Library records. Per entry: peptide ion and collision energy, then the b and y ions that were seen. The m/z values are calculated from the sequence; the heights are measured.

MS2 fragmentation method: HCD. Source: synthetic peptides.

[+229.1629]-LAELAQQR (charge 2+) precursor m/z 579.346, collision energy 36
175.119	77	y1
303.178	11	y2
343.254	53	b1
414.291	28	b2
431.236	6	y3
502.273	16	y4
543.334	98	b3
615.357	54	y5
656.418	100	b4
727.455	90	b5
744.400	20	y6
815.437	94	y7
855.514	49	b6

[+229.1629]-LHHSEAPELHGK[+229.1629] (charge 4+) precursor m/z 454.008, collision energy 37
240.660	1	b2++
285.682	44	y3++
309.190	6	b3++
342.224	7	y4++
343.254	31	b1
352.706	13	b4++
376.276	28	y1
399.554	2	y9+++
406.745	2	y5++
417.227	18	b5++
433.297	100	y2
445.240	3	y10+++
452.746	35	b6++
455.271	18	y6++
480.313	52	b2
490.790	6	y7++
501.272	5	b7++
565.793	11	b8++
570.356	30	y3
598.827	4	y9++
622.335	1	b9++
683.440	6	y4
704.404	2	b4
812.483	2	y5
833.447	5	b5
904.484	8	b6
909.536	4	y6
1130.579	1	b8

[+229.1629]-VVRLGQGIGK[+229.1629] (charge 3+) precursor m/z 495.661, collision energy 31
273.694	6	y3++
292.708	14	b3++
302.205	4	y4++
329.239	9	b1
376.276	17	y1
377.760	7	b5++
428.307	8	b2
433.297	100	y2
441.790	10	b6++
470.301	15	b7++
526.843	8	b8++
546.381	17	y3
555.353	3	b9++
578.872	19	y9++
603.403	42	y4
731.461	5	y5
788.483	7	y6
901.567	7	y7

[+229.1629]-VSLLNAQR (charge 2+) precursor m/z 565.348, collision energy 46
175.119	78	y1
303.178	9	y2
329.239	37	b1
374.215	9	y3
416.271	80	b2
488.258	9	y4
529.355	100	b3
601.342	9	y5
642.439	45	b4
714.426	5	y6
756.482	33	b5
801.458	22	y7
827.519	4	b6

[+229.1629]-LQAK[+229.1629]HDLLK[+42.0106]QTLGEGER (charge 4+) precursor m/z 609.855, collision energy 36
175.119	10	y1
343.254	5	b1
346.227	7	b5+++
361.183	15	y3
384.569	100	b6+++
422.264	36	b7+++
450.308	17	b4++
459.959	7	b8+++
471.313	2	b2
490.226	6	y4
516.661	19	b9+++
518.837	10	b5++
547.247	60	y5
559.347	11	b10+++
576.351	77	b6++
632.893	41	b7++
660.331	35	y6
689.435	54	b8++
761.379	40	y7
774.487	23	b9++
838.517	6	b10++
889.437	28	y8
1059.543	10	y9
1172.627	2	y10

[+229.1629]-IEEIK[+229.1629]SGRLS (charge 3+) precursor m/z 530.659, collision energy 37
106.050	7	y1
219.134	10	y2
343.254	26	b1
432.257	7	y4
438.777	7	y6++
472.297	31	b2
495.319	38	y7++
519.289	14	y5
536.344	100	b5++
559.840	33	y8++
579.860	31	b6++
601.339	60	b3
608.371	43	b7++
624.361	62	y9++
686.422	19	b8++
714.424	12	b4
876.546	7	y6
989.630	5	y7
1118.673	5	y8
1247.716	10	y9

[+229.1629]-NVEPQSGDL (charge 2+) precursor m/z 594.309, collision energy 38
132.102	10	y1
247.129	11	y2
344.213	18	b1
391.182	2	y4
443.282	29	b2
572.324	100	b3
616.294	3	y6
669.377	7	b4
797.435	14	b5
884.468	3	b6
941.489	2	b7
1056.516	6	b8

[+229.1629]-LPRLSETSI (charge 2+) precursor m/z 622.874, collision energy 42
132.102	23	y1
219.134	35	y2
320.182	3	y3
343.254	100	b1
355.250	3	b4++
398.766	7	b5++
463.287	27	b6++
513.811	10	b7++
557.327	18	b8++
596.408	2	b3
649.340	2	y6
902.494	36	y8
925.567	3	b6
1026.615	2	b7

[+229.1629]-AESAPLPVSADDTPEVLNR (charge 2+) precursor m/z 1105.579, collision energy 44
175.119	37	y1
289.162	9	y2
301.207	50	b1
402.246	44	y3
430.250	96	b2
501.314	28	y4
517.282	100	b3
588.319	64	b4
630.357	4	y5
685.372	22	b5
727.410	20	y6
798.456	28	b6
828.457	42	y7
943.484	16	y8
994.577	3	b8
1058.511	3	y9
1129.548	2	y10
1216.580	4	y11
1315.649	1	y12
1382.700	2	b12
1412.702	5	y13
1622.838	3	y15
1780.908	1	y17

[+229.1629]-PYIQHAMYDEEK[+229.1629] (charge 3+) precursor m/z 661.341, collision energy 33
376.276	17	y1
434.748	87	b5++
470.266	100	b6++
490.286	9	b2
505.318	14	y2
535.786	27	b7++
603.370	15	b3
617.318	7	b8++
626.297	8	y8++
634.361	23	y3
674.831	16	b9++
731.429	57	b4
739.353	4	b10++
749.388	32	y4
803.874	2	b11++
868.488	6	b5
912.451	34	y5
939.525	2	b6
1043.492	28	y6
1114.529	12	y7
1251.588	2	y8

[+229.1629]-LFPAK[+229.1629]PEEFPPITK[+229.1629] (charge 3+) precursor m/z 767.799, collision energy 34
343.254	51	b1
344.234	8	y4++
376.276	33	y1
392.760	52	y5++
477.323	24	y2
490.323	48	b2
508.339	57	b5++
556.865	3	b6++
587.375	2	b3
590.407	4	y3
621.387	30	b7++
643.863	1	y9++
658.413	6	b4
685.908	74	b8++
687.460	39	y4
759.442	100	b9++
784.513	93	y5
807.968	17	b10++
822.492	7	y10++
858.011	2	y11++
906.537	42	y12++
913.037	6	b12++
931.581	14	y6
980.071	20	y13++
1015.670	6	b5
1060.624	5	y7
1189.667	2	y8
1286.719	15	y9
1370.808	3	b8
1517.877	3	b9

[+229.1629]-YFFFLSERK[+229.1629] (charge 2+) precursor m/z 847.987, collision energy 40
376.276	77	y1
393.234	100	b1
504.806	3	y6++
532.377	28	y2
540.302	54	b2
578.340	3	y7++
651.874	5	y8++
660.353	8	b8++
661.419	5	y3
687.370	41	b3
748.451	13	y4
834.439	34	b4
861.536	12	y5
947.523	16	b5
1008.604	16	y6
1034.555	8	b6
1155.672	15	y7
1163.597	6	b7
1302.741	20	y8
1319.699	3	b8